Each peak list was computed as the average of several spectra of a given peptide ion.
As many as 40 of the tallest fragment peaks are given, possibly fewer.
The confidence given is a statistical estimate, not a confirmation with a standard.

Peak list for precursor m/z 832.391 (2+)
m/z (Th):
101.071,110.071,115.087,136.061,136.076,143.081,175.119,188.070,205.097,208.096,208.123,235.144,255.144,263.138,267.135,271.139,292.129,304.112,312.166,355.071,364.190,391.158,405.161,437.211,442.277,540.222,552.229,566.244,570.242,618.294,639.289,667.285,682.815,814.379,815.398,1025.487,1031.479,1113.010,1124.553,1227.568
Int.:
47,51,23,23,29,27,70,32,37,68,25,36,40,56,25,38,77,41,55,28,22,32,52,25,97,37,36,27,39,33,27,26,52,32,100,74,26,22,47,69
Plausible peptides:
1. ELHC[Carbamidomethyl]VGATTLDEYR, probability 0.60
Annotated peaks: imm. H at 110.071, imm. Y at 136.076, y1 at 175.119, b4 at 540.222, b5 at 639.289, y9 at 1025.487, y10 at 1124.553

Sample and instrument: Sample from Escherichia coli. Peptide fragmentation: HCD.